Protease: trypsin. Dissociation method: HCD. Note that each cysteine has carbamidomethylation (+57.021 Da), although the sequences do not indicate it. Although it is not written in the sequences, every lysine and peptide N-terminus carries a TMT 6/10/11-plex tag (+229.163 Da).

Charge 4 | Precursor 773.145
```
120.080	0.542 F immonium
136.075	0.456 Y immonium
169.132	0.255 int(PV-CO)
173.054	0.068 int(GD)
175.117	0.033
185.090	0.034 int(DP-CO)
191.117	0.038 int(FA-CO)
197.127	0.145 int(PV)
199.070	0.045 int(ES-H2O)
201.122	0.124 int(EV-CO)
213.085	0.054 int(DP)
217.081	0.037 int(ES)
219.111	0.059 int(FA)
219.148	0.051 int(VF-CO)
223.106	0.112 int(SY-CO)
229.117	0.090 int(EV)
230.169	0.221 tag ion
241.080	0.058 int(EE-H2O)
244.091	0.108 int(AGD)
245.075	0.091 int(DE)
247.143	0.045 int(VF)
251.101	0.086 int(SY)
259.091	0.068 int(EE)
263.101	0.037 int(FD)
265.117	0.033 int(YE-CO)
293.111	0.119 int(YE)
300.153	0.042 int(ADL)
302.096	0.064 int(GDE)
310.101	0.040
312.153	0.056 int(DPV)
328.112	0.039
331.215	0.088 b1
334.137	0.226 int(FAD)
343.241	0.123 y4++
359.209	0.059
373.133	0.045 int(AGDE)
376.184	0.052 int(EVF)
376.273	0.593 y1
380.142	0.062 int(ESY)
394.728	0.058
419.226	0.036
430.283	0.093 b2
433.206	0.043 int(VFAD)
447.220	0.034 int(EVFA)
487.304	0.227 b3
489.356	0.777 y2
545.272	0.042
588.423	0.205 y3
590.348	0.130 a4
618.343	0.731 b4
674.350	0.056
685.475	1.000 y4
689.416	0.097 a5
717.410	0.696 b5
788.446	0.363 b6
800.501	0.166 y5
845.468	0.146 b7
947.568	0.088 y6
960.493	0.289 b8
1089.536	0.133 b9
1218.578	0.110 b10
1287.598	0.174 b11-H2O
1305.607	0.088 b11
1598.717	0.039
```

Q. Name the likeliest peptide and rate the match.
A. TVGMVAGDEESYEVFADLFDPVIK
Reliability: confident, 99%

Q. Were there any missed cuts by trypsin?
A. None.

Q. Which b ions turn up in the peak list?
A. b1, b2, b3, b4, b5, b6, b7, b8, b9, b10 and b11.